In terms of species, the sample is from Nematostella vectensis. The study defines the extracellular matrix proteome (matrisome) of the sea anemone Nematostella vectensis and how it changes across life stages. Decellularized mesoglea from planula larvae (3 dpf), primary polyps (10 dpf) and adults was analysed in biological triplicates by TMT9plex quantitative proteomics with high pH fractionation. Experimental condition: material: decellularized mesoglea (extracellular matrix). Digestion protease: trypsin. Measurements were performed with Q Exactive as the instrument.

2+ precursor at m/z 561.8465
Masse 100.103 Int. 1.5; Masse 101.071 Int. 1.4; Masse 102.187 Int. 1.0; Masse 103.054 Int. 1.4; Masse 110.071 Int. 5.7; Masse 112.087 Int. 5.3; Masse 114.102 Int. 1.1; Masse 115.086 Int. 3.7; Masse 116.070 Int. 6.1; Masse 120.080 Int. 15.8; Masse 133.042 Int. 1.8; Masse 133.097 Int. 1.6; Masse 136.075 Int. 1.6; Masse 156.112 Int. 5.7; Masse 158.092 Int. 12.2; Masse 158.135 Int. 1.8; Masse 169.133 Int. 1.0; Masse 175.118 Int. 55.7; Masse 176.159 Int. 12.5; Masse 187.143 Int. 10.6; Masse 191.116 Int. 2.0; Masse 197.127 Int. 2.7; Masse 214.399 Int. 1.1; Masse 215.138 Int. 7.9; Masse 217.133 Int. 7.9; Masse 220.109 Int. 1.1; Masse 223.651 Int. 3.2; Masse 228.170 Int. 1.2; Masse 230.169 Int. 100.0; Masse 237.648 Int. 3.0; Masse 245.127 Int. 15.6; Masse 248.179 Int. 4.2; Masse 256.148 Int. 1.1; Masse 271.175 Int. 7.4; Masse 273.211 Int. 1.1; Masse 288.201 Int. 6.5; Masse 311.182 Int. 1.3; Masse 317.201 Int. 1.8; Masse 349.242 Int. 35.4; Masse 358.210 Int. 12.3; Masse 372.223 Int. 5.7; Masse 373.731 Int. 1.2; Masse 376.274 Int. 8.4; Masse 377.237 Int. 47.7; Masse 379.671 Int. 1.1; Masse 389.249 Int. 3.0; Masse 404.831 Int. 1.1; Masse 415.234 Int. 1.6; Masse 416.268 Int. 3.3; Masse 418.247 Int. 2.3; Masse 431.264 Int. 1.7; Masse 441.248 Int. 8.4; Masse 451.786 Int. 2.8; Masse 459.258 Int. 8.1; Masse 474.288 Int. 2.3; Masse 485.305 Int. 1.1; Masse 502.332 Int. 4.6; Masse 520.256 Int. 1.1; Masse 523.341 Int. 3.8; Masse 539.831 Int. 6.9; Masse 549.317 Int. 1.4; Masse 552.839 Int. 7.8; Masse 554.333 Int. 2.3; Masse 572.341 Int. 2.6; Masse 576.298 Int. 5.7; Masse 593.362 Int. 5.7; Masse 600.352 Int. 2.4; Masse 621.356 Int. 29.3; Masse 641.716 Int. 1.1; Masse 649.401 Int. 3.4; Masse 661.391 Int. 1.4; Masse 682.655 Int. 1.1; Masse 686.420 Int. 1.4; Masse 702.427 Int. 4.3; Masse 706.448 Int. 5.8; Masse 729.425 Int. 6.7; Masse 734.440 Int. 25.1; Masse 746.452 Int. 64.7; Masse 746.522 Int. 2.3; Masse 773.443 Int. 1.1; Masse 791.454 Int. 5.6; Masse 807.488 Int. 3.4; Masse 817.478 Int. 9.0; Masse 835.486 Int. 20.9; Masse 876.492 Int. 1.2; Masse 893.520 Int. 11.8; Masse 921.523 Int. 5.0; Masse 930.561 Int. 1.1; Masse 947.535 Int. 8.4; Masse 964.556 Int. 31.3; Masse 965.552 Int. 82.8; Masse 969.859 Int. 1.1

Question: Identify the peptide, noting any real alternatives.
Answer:
1) [+229.1629]-FPFLTIR - confident, 99%

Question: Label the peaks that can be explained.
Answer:
mz,ion
112.09,Imm-R-NH3
120.08,Imm-F
158.09,y1-NH3
175.12,y1
187.14,int(LT-CO)
197.13,int(LT-H2O)
215.14,int(LT)
217.13,int(PF-CO)
230.17,intact tag
245.13,int(PF)
271.18,y2-NH3
288.20,y2
349.24,a1
358.21,int(PFL)
372.22,y3-NH3
373.73,y6²⁺
377.24,b1
389.25,y3
459.26,int(PFLT)
474.29,b2
485.31,y4-NH3
502.33,y4
552.84,precursor-H2O²⁺
572.34,int(PFLTI)
593.36,a3
621.36,b3
649.40,y5
706.45,a4
729.43,y6-NH3
734.44,b4
746.45,y6
807.49,a5
817.48,b5-H2O
835.49,b5
930.56,b6-H2O

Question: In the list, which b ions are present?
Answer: b1, b2, b3, b4 and b5.

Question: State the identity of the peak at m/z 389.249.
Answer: m/z 389.249 is labelled y3, which refers to the last 3 residues (TIR), charge 1+.

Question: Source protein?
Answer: FAM124 domain-containing protein (NEMVEDRAFT_v1g244535, A7SDN5), residues 267 to 273.